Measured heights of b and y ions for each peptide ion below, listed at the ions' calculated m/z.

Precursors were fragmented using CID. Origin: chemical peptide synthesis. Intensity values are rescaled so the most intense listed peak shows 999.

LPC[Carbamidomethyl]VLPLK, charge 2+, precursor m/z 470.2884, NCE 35
147.11 17 y1
211.14 41 b2
260.20 13 y2
357.25 111 y3
365.22 137 y6(2+)
371.17 29 b3
413.75 999 y7(2+)
569.40 61 y5
583.33 50 b5
680.38 14 b6
729.43 211 y6
793.46 61 b7
826.49 71 y7

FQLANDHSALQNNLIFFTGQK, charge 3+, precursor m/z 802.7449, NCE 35
276.13 114 b2
332.19 11 y3
364.19 6 y6(2+)
389.22 62 b3
420.73 5 y7(2+)
433.24 30 y4
460.26 29 b4
477.28 6 y8(2+)
492.73 33 b9(2+)
534.30 14 y9(2+)
574.30 25 b5
580.31 52 y5
613.30 128 b11(2+)
655.35 35 y11(2+)
670.32 124 b12(2+)
711.89 67 y12(2+)
727.34 497 b13(2+)
727.38 497 y6
783.89 999 b14(2+)
826.38 53 b7
840.43 456 b15(2+)
840.46 456 y7
913.96 147 b16(2+)
953.55 17 y8
973.99 98 y17(2+)
984.45 35 b9
987.50 57 b17(2+)
1009.51 367 y18(2+)
1038.02 51 b18(2+)
1066.05 922 y19(2+)
1066.53 922 b19(2+)
1067.59 482 y9
1097.54 61 b10
1130.08 5 y20(2+)
1130.56 103 b20(2+)
1181.63 20 y10
1225.60 39 b11
1309.69 8 y11
1453.68 3 b13
1566.77 6 b14
1826.92 2 b16

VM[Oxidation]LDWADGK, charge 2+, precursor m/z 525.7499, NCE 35
195.60 1 y4(2+)
204.13 78 y2
247.11 250 b2
319.16 39 y3
346.16 2 y6(2+)
360.20 67 b3
390.20 47 y4
402.70 8 y7(2+)
475.22 72 b4
476.22 149 y8(2+)
576.28 119 y5
661.30 37 b5
691.30 238 y6
732.34 34 b6
804.39 999 y7
847.37 129 b7
904.39 7 b8
951.42 74 y8

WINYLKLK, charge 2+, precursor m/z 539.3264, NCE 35
251.19 1 y4(2+)
260.20 46 y2
300.17 131 b2
332.72 1 y5(2+)
388.29 45 y3
389.74 20 y6(2+)
414.21 60 b3
446.29 18 y7(2+)
466.27 11 b7(2+)
501.38 86 y4
577.28 36 b4
664.44 131 y5
690.36 34 b5
778.48 999 y6
818.46 19 b6
891.57 94 y7
931.54 83 b7

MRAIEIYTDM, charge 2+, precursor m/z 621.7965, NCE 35
265.09 259 y2
288.15 31 b2
301.16 4 b5(2+)
357.70 11 b6(2+)
359.19 18 b3
366.13 253 y3
439.23 87 b7(2+)
472.27 229 b4
489.76 111 b8(2+)
529.20 765 y4
547.27 561 b9(2+)
556.28 45 y9(2+)
601.31 273 b5
642.28 123 y5
714.40 999 b6
771.32 128 y6
877.46 706 b7
884.41 6 y7
955.44 29 y8
978.51 469 b8
1093.53 258 b9
1111.55 20 y9

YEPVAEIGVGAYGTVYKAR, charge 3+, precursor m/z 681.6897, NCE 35
246.16 1 y2
269.16 1 y4(2+)
293.11 87 b2
369.22 2 y6(2+)
374.25 1 y3
390.17 1 b3
479.26 3 y8(2+)
489.23 7 b4
514.78 5 y9(2+)
537.31 3 y4
543.29 8 y10(2+)
560.27 7 b5
592.82 10 y11(2+)
621.34 27 y12(2+)
636.38 2 y5
689.31 2 b6
737.43 1 y6
742.40 22 y14(2+)
777.92 77 y15(2+)
794.45 5 y7
802.40 6 b7
827.45 18 y16(2+)
859.42 5 b8
875.98 999 y17(2+)
899.46 1 b17(2+)
940.50 7 y18(2+)
957.52 4 y8
958.49 5 b9
1015.51 1 b10
1028.55 2 y9
1085.57 1 y10
1086.55 1 b11
1184.64 1 y11
1241.66 1 y12
1249.61 1 b12
1354.75 1 y13
1506.75 1 b15

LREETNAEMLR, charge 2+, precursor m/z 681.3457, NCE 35
270.19 131 b2
288.20 71 y2
310.17 1 y5(2+)
315.17 7 b5(2+)
367.19 12 y6(2+)
372.19 22 b6(2+)
399.24 128 b3
407.71 21 b7(2+)
419.24 608 y3
472.23 55 b8(2+)
482.23 68 y8(2+)
528.28 373 b4
537.75 40 b9(2+)
548.29 118 y4
594.29 122 b10(2+)
619.32 212 y5
624.80 148 y10(2+)
629.33 67 b5
733.37 177 y6
743.37 107 b6
814.41 188 b7
834.41 694 y7
943.45 999 b8
963.46 389 y8
1074.49 627 b9
1092.50 947 y9
1187.57 466 b10

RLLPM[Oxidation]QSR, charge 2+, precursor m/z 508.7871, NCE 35
175.12 335 y1
262.15 54 y2
269.13 32 y4(2+)
270.19 136 b2
314.19 22 b5(2+)
317.65 50 y5(2+)
374.19 72 y6(2+)
378.22 38 b6(2+)
383.28 999 b3
390.21 77 y3
430.74 72 y7(2+)
480.33 691 b4
537.24 25 y4
627.36 193 b5
634.30 357 y5
747.38 281 y6
755.42 240 b6
842.46 497 b7
860.47 595 y7

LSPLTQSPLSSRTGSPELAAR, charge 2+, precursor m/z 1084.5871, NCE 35
317.19 47 y3
411.26 47 b4
430.28 582 y4
512.31 41 b5
559.32 34 y5
572.81 11 y11(2+)
616.32 20 y12(2+)
634.35 12 b12(2+)
640.37 185 b6
656.37 413 y6
713.39 59 b14(2+)
721.39 436 y14(2+)
727.40 122 b7
743.40 116 y7
756.90 144 b15(2+)
764.91 253 y15(2+)
800.43 338 y8
805.43 11 b16(2+)
824.45 41 b8
828.94 111 y16(2+)
879.46 132 y17(2+)
901.47 658 y9
926.49 22 b18(2+)
936.00 44 y18(2+)
937.54 49 b9
984.53 999 y19(2+)
997.53 61 b20(2+)
1024.57 34 b10
1028.05 68 y20(2+)
1057.57 133 y10
1111.60 12 b11
1144.61 58 y11
1231.64 37 y12
1267.70 246 b12
1344.72 24 y13
1368.75 109 b13
1425.77 896 b14
1441.78 105 y14
1512.80 586 b15
1528.81 29 y15
1609.85 38 b16
1656.87 7 y16
1738.90 536 b17
1757.91 11 y17
1851.98 45 b18
1871.00 5 y18
1923.02 32 b19
1968.05 29 y19
1994.06 235 b20

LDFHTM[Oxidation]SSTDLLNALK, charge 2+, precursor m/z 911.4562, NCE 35
260.20 6 y2
331.23 21 y3
376.19 2 b3
444.26 1 y8(2+)
445.28 63 y4
468.20 7 b8(2+)
513.25 63 b4
518.72 1 b9(2+)
531.30 3 y10(2+)
558.36 44 y5
576.24 8 b10(2+)
604.81 2 y11(2+)
614.29 74 b5
632.78 13 b11(2+)
655.34 9 y12(2+)
671.45 152 y6
689.32 16 b12(2+)
723.87 208 y13(2+)
746.34 21 b13(2+)
761.33 56 b6
781.86 135 b14(2+)
786.47 46 y7
797.40 999 y14(2+)
848.36 42 b7
854.91 28 y15(2+)
887.52 46 y8
935.39 11 b8
974.55 87 y9
1036.44 20 b9
1061.58 180 y10
1151.47 99 b10
1208.62 135 y11
1264.55 50 b11
1309.67 235 y12
1377.64 68 b12
1446.73 8 y13
1491.68 21 b13
1562.72 35 b14
1593.79 2 y14
1675.80 19 b15

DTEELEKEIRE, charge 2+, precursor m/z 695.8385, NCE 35
217.08 23 b2
304.16 104 y2
337.70 12 y5(2+)
346.12 37 b3
402.22 5 y6(2+)
417.25 599 y3
423.20 14 b7(2+)
458.76 78 y7(2+)
475.17 142 b4
523.28 232 y8(2+)
544.26 4 b9(2+)
546.29 392 y4
587.80 302 y9(2+)
588.25 302 b5
622.31 357 b10(2+)
638.33 999 y10(2+)
674.38 652 y5
717.29 92 b6
803.43 592 y6
845.39 29 b7
916.51 448 y7
974.43 333 b8
1045.55 183 y8
1087.52 72 b9
1174.59 62 y9
1243.62 1 b10